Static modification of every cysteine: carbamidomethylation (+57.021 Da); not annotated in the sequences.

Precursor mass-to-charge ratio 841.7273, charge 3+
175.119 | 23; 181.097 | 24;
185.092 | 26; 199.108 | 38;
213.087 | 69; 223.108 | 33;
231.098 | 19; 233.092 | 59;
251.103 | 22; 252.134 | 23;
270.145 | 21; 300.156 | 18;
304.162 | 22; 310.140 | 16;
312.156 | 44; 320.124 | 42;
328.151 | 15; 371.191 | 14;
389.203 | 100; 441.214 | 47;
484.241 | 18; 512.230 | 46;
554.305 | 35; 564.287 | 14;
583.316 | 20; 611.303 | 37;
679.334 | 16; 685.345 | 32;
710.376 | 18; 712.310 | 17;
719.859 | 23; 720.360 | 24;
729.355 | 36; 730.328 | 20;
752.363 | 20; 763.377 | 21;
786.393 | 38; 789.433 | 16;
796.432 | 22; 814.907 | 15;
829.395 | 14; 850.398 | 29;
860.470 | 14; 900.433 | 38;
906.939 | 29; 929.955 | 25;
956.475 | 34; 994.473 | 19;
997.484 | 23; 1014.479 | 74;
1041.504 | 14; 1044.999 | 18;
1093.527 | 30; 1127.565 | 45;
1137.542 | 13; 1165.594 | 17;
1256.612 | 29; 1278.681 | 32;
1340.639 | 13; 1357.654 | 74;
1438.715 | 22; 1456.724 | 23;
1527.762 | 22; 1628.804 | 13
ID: YSSPTETETAVTELNNTMLHER (almost certain, 99%)
Chemical formula: C105H167N29O41S
Monoisotopic mass: 2522.1595 Da
Precursor error: +0.2 ppm
Bonds covered: 18 of 21
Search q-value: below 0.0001
Protein match: RRM domain-containing protein (Esi_0283_0009, D8LK87)
Taxon: Ectocarpus siliculosus
Fragment assignments: 175.119 -> y1; 304.162 -> y2; 554.305 -> y4; 685.345 -> y5; 786.393 -> y6; 900.433 -> y7; 1014.479 -> y8; 1127.565 -> y9; 564.287 -> y9^2+; 1256.612 -> y10; 1357.654 -> y11; 679.334 -> y11^2+; 1456.724 -> y12; 1527.762 -> y13; 1628.804 -> y14; 814.907 -> y14^2+; 929.955 -> y16^2+; 994.473 -> y17^2+; 1044.999 -> y18^2+; 1093.527 -> y19^2+; 729.355 -> y19^3+; 251.103 -> b2; 1340.639 -> y11-NH3; 1438.715 -> y12-H2O; 719.859 -> y12-H2O^2+; 233.092 -> b2-H2O; 320.124 -> b3-H2O; 223.108 -> a2; 310.140 -> a3; 181.097 -> int. PT-H2O; 185.092 -> int. SP; 199.108 -> int. PT; 213.087 -> int. TE-H2O; 231.098 -> int. TE; 328.151 -> int. PTE; 720.360 -> y12-H2O^2+ M+1

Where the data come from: The material is from Ectocarpus siliculosus. Sample conditions: strain: Ec32; material: histones from isolated nuclei; extract: acid-extracted histones, SDS-PAGE gel band, protease digest. The digesting enzyme was trypsin. Acquisition: HCD on Q Exactive HF-X.